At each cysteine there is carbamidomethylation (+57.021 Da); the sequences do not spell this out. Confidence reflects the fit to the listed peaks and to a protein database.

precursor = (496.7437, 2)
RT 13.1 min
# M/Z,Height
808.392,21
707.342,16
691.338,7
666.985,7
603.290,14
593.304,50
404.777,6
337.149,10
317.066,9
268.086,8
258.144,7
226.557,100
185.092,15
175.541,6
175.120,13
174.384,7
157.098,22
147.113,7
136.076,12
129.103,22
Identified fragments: 175.120 is y1 +R | 593.304 is y5 | 707.342 is y6 +N | 808.392 is y7 +T | 185.092 is b2 +SP | 157.098 is a2 | 258.144 is a3 | 136.076 is imm Y
Possible peptides:
- SPTNPSYAR | 99%
Calculated mass: 991.4723 Da
Share of listed intensity explained: 43%
Bonds covered: 4 of 8
Protein match: Uncharacterized protein (FOMPIDRAFT_1024751, S8E079)
Residues: 47-55
Stretches of unproven order: S1-P2, P5-A8

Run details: Sample organism: Fomitopsis pinicola. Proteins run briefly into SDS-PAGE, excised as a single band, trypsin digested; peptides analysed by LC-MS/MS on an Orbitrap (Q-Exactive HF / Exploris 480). Digestion protease: trypsin. The experiment used Orbitrap Exploris 480 as its mass spectrometer.